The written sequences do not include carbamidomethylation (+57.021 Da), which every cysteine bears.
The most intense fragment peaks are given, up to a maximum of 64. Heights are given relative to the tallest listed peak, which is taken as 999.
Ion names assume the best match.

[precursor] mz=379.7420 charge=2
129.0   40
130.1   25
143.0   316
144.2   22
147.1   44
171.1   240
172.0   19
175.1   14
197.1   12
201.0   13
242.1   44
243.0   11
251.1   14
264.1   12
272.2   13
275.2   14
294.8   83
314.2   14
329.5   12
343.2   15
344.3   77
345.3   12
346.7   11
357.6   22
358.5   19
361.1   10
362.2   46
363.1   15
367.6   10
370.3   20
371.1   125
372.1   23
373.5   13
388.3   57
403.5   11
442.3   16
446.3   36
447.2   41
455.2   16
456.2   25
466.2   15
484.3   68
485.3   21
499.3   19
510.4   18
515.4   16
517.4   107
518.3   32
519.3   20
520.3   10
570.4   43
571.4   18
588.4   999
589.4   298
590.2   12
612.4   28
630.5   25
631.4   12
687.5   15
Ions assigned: 147.1 -> y1 +K, 388.3 -> y3 +LK, 517.4 -> y4 +E, 588.4 -> y5 +A, 294.8 -> y5++, 344.3 -> y6++ +V, 171.1 -> b2 +AV, 242.1 -> b3 +A, 371.1 -> b4 +E, 484.3 -> b5 +L, 612.4 -> b6 +K, 129.0 -> y1-H2O, 570.4 -> y5-H2O, 143.0 -> a2, 456.2 -> a5, 372.1 -> b4 isotope, 485.3 -> b5 isotope, 518.3 -> y4 isotope, 589.4 -> y5 isotope
Putative peptide: AVAELKK
Confidence in the match: 99%
Molecular formula: C34H63N9O10
Theoretical neutral mass: 757.4698 Da
Mass error: -0.5 ppm
Explained intensity: 80%
Bonds covered: 6 of 6
From protein: 5'-nucleotidase (HNR31_002653, A0A7W0C0T8)
Position in protein: 228-234
Protein's organism: Thermaerobacillus caldiproteolyticus
Neutral mass: 757.469 Da
Residues the ladder does not order: none

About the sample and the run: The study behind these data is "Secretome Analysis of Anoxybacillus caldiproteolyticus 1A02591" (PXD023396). Organism(s): Thermaerobacillus caldiproteolyticus. Conditions of this sample: strain: 1A02591; material: culture supernatant (secretome); medium: casein medium (0.3% casein, 0.2% yeast extract, artificial seawater, pH 7.5); time: 12 h growth at 55°C; extract: TCA/acetone precipitated proteins, trypsin digest; genome: JAEILW000000000. Digestion was done with trypsin. Precursors were fragmented using CID; instrument: LTQ Orbitrap Elite. Fragments were measured at unit resolution, so match them within 0.5 m/z.